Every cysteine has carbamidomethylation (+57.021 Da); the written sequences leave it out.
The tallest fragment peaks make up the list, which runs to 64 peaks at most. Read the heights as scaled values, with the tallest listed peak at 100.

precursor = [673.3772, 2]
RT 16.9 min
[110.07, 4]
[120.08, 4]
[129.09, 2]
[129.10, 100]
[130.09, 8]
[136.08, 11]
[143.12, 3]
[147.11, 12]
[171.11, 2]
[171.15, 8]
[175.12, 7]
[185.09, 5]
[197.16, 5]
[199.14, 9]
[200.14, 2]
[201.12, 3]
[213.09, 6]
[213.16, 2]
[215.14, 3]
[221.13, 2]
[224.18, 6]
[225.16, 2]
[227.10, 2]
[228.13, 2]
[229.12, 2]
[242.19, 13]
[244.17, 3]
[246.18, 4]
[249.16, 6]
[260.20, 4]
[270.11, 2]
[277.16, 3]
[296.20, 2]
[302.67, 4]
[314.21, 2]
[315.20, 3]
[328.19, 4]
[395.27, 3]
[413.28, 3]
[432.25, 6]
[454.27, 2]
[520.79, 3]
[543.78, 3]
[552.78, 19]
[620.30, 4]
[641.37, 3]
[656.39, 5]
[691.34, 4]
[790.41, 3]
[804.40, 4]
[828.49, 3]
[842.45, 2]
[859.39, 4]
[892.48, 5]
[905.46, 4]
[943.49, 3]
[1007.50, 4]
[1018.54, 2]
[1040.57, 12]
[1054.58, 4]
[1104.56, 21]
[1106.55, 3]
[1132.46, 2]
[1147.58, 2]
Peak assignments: 147.11 is y1 +K, 246.18 is y2 +V, 892.48 is y8, 1007.50 is y9 +D, 1104.56 is y10 +P, 552.78 is y10++, 242.19 is b2 +KL, 454.27 is b4 +PD, 129.10 is y1-H2O, 130.09 is y1-NH3, 828.49 is y8-CH4SO, 1040.57 is y10-CH4SO, 520.79 is y10-CH4SO++, 543.78 is y10-H2O++, 224.18 is b2-H2O, 225.16 is b2-NH3, 270.11 is int PDG
Peptide candidates:
- KLPDGSLM[+15.9949]EIVK, probability 90%
Molecular formula: C59H104N14O19S; Monoisotopic mass: 1344.7323 Da; Explained intensity: 56%; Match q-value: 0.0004; Order not fixed by the main ion series: K1-L2, G5-I10

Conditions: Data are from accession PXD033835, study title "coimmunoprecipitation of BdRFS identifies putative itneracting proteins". organism=Brachypodium distachyon. Experimental condition: material: leaf; health: healthy; extract: co-immunoprecipitation eluate, in-gel trypsin digest. Cleaved with trypsin. Instrument used: Q Exactive HF. Fragmentation used: HCD.